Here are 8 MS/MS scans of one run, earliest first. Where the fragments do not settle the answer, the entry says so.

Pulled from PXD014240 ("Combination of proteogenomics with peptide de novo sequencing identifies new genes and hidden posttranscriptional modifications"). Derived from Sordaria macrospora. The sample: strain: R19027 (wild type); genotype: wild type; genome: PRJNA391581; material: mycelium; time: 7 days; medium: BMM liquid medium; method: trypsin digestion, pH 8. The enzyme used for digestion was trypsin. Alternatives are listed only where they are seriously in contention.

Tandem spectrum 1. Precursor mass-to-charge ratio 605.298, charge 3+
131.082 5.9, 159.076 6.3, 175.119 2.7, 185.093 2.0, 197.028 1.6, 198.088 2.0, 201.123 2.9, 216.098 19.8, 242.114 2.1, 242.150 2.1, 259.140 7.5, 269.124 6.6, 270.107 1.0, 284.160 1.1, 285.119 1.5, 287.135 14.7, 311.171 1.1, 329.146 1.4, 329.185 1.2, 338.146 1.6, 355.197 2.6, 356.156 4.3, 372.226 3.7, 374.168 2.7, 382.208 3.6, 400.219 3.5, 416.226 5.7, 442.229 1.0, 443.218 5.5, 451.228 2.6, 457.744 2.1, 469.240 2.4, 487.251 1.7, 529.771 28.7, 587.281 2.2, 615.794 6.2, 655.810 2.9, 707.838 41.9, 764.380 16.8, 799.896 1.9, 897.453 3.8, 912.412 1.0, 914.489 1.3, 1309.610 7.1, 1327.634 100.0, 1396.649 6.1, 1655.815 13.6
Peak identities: 131.082: a2, 159.076: b2, 175.119: y1, 185.093: int(SP), 198.088: b3-H2O, 201.123: int(LS), 216.098: b3, 242.114: int(SPG), 242.150: int(GAL), 259.140: a4, 269.124: b4-H2O, 270.107: int(PGD), 287.135: b4, 329.185: int(GALS), 355.197: int(LSPG), 372.226: a5, 382.208: b5-H2O, 400.219: b5, 416.226: y4, 457.744: y9^2, 469.240: b6-H2O, 487.251: b6, 529.771: y11^2, 587.281: y12^2, 615.794: y13^2, 655.810: y14-NH3^2, 707.838: y15^2, 764.380: y16^2, 799.896: y17^2, 897.453: y9-NH3, 914.489: y9, 1327.634: y14, 1396.649: y15-H2O, 1655.815: y18
Proposed sequence: SAGALSPGDGSPASSRPGSR
ID confidence: 99%
Lower-ranked matches: none close
Share of listed intensity explained: 91% | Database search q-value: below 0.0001

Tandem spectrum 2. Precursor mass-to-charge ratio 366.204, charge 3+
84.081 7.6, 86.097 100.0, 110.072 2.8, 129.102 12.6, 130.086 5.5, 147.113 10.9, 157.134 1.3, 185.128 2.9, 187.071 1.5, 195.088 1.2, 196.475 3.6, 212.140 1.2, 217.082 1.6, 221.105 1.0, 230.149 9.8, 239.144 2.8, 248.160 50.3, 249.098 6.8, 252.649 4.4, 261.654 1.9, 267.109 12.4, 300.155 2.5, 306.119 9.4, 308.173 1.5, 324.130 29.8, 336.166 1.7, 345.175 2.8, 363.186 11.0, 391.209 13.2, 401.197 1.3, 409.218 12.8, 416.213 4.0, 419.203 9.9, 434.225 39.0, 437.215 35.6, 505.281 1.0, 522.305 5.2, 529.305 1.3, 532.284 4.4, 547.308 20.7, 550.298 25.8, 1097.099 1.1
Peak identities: 84.081: imm K-NH3, 86.097: imm L/I, 110.072: imm H, 129.102: y1-H2O, 130.086: y1-NH3, 147.113: y1, 157.134: int(IA-CO), 185.128: int(IA), 187.071: int(AD), 195.088: int(HG), 217.082: int(DT), 230.149: y2-H2O, 248.160: y2, 249.098: b2-H2O, 267.109: b2, 300.155: int(IAD), 306.119: b3-H2O, 308.173: int(HGI), 324.130: b3, 345.175: y3-H2O, 363.186: y3, 409.218: a4, 416.213: y4-H2O, 419.203: b4-H2O, 434.225: y4, 437.215: b4, 522.305: a5, 532.284: b5-H2O, 547.308: y5, 550.298: b5
Proposed sequence: EHGIIIADTK
ID confidence: 99%
Lower-ranked matches: none close
Share of listed intensity explained: 93% | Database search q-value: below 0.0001

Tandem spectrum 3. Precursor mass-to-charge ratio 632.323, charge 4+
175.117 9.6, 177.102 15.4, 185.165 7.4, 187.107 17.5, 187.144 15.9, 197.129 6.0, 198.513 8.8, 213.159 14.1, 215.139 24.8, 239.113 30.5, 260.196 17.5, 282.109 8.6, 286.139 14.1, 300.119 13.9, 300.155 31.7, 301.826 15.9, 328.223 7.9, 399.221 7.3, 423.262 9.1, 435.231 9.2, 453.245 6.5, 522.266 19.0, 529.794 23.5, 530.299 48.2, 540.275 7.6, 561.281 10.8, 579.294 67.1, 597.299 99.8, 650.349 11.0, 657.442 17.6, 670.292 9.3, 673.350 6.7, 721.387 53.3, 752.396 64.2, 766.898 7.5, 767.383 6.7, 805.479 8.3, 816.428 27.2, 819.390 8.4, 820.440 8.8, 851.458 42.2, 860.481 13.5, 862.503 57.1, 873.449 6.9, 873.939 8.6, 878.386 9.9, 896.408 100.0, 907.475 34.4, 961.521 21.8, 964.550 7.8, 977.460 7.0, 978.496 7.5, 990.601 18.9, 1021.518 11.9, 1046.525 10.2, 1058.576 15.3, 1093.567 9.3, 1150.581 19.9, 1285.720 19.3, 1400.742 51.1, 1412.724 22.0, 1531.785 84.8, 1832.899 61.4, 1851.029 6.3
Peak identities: 187.144: int(TL-CO), 197.129: int(TL-H2O), 215.139: int(TL), 239.113: b2, 260.196: y2, 282.109: int(PSD-H2O), 300.119: int(PSD), 423.262: y3, 435.231: b4-H2O, 453.245: b4, 522.266: b5-H2O, 540.275: b5, 579.294: b6-H2O, 597.299: b6, 805.479: y7, 862.503: y8, 873.449: y16^2, 878.386: b9-H2O, 896.408: b9, 977.460: b10-H2O, 990.601: y9, 1285.720: y12, 1400.742: y13, 1531.785: y14, 1832.899: y17
Proposed sequence: HTLTSGPSDVMDASHKGPTLAYLK
ID confidence: 99%
Lower-ranked matches: none close
Share of listed intensity explained: 53% | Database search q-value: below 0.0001

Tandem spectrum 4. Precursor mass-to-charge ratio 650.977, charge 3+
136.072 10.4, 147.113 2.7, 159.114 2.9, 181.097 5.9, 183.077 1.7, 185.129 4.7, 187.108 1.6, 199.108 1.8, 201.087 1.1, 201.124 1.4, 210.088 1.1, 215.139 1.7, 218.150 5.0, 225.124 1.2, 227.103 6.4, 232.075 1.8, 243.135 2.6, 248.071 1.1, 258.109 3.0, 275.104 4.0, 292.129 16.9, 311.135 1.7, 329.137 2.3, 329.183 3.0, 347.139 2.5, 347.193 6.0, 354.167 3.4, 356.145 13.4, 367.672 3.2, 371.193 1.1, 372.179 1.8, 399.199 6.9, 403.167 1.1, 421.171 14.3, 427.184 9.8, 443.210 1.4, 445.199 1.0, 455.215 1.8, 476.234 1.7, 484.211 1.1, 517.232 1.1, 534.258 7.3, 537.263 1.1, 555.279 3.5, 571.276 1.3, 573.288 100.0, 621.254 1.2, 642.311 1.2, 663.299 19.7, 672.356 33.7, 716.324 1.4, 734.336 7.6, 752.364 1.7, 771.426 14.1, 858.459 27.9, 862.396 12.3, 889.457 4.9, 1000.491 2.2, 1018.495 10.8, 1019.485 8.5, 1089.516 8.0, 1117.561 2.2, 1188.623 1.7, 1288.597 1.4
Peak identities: 147.113: y1, 159.114: int(SV-CO), 183.077: int(EA-H2O), 187.108: int(SV), 199.108: int(PE-CO), 201.087: int(EA), 201.124: y2-NH3, 215.139: int(EI-CO), 218.150: y2, 225.124: int(EI-H2O), 227.103: int(PE), 232.075: int(AC(+57.02)), 243.135: int(EI), 248.071: int(C(+57.02)S), 258.109: int(QE), 275.104: b2-NH3, 292.129: b2, 329.183: y3-H2O, 347.139: int(C(+57.02)SV), 347.193: y3, 354.167: int(EIE-H2O), 356.145: int(PEE), 371.193: int(QEI), 372.179: int(EIE), 421.171: b3, 427.184: int(PEEA), 455.215: int(VPEE), 476.234: y4, 517.232: b4-NH3, 534.258: b4, 555.279: y5-H2O, 573.288: y5, 663.299: b5, 672.356: y6, 716.324: b6-H2O, 734.336: b6, 771.426: y7, 858.459: y8, 862.396: b7, 1018.495: y9, 1089.516: y10
Proposed sequence: YQEIEAQAC(+57.02)SVVPEEAK
ID confidence: 99%
Lower-ranked matches: none close
Share of listed intensity explained: 84% | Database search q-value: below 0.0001

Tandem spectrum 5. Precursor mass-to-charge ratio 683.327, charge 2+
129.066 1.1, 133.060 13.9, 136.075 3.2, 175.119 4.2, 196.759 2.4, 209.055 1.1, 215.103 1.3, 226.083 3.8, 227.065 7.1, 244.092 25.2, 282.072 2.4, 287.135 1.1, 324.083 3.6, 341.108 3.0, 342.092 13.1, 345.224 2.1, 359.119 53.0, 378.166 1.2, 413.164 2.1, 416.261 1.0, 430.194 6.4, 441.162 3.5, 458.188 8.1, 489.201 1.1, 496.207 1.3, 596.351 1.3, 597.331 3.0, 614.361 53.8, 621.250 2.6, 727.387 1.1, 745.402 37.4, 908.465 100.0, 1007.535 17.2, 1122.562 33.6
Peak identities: 129.066: int(AG), 136.075: imm Y, 175.119: y1, 215.103: int(DV), 226.083: b2-H2O, 227.065: b2-NH3, 244.092: b2, 341.108: b3-H2O, 342.092: b3-NH3, 345.224: y3, 359.119: b3, 378.166: int(DVY), 416.261: y4, 430.194: a4, 441.162: b4-NH3, 458.188: b4, 596.351: y6-H2O, 597.331: y6-NH3, 614.361: y6, 621.250: b5, 727.387: y7-H2O, 745.402: y7, 908.465: y8, 1007.535: y9, 1122.562: y10
Proposed sequence: DQDVYMPTAGLR
ID confidence: 99%
Lower-ranked matches: none close
Share of listed intensity explained: 93% | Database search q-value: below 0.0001

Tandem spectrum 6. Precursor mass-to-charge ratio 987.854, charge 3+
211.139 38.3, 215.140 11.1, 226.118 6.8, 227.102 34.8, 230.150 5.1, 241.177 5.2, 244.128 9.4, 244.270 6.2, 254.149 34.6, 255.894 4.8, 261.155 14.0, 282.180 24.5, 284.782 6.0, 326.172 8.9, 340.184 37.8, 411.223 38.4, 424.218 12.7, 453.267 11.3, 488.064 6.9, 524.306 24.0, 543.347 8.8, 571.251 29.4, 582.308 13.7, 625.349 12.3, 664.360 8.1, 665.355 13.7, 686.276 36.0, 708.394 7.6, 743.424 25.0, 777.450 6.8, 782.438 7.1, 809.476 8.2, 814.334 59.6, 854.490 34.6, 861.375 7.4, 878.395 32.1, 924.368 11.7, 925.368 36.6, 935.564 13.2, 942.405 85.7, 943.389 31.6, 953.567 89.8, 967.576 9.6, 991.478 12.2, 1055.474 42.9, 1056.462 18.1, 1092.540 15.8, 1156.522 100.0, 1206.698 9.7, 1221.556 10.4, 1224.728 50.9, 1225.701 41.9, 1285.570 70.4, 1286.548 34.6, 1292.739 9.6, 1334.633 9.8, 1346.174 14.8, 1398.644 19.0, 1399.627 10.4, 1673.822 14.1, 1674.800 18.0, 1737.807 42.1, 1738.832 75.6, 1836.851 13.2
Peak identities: 227.102: int(PE), 230.150: int(TK), 244.128: y2-NH3, 254.149: b3-H2O, 261.155: y2, 282.180: int(PIA), 340.184: int(PEL), 411.223: int(PIAE), 424.218: y3, 453.267: int(PELL), 524.306: int(PIAEL), 571.251: y4, 582.308: int(PELLE), 625.349: int(PIAELT), 664.360: b7-H2O, 686.276: y5, 777.450: b8-H2O, 782.438: b15^2, 814.334: y6, 878.395: y7-CH4SO, 924.368: y7-H2O, 925.368: y7-NH3, 942.405: y7, 991.478: y8-CH4SO, 1055.474: y8, 1156.522: y9, 1206.698: b12-H2O, 1224.728: b12, 1285.570: y10, 1398.644: y11, 1673.822: y14-CH4SO, 1737.807: y14
Proposed sequence: GTIPIAELTTKVPELLETIQQDM(+15.99)YNK
ID confidence: 90%
Lower-ranked matches: none close
Share of listed intensity explained: 61% | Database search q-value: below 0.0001

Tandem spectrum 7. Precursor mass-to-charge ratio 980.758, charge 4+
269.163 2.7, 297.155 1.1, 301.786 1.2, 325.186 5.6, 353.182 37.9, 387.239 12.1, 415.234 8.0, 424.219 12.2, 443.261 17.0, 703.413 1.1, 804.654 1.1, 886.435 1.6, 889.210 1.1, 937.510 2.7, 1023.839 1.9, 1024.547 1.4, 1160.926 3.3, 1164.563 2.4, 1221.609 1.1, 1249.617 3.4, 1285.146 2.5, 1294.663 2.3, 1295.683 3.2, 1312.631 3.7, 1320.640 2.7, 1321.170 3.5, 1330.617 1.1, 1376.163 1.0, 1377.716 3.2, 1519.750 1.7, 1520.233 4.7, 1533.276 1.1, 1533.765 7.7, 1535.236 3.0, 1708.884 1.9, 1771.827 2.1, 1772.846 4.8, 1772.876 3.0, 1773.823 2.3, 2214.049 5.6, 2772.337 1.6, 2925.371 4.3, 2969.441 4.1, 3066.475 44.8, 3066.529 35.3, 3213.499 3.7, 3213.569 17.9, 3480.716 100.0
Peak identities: 297.155: int(PAQ), 353.182: b4-NH3, 415.234: int(PGLF), 424.219: b5-NH3, 443.261: y4, 703.413: y6, 886.435: y16^2, 937.510: y8, 1024.547: y9, 1533.276: y29^2, 2214.049: y20
Proposed sequence: ANALAPGLFPSELAAGLIGNRDPGTESFESPHFIPAQK
ID confidence: 60%
Lower-ranked matches: anything else, 40%

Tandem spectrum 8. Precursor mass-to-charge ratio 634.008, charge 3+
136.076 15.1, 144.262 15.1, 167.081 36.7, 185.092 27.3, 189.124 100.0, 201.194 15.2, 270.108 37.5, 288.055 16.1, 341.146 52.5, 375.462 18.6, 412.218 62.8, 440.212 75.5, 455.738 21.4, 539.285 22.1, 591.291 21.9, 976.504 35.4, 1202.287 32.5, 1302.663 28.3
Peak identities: 136.076: imm Y, 167.081: int(PS-H2O), 185.092: int(PS), 189.124: y2, 270.108: b3, 341.146: b4, 412.218: a5, 440.212: b5, 539.285: b6
Proposed sequence: GPDAVVDYIKENLPSLLG
ID confidence: 90%
Lower-ranked matches: none close
Share of listed intensity explained: 68% | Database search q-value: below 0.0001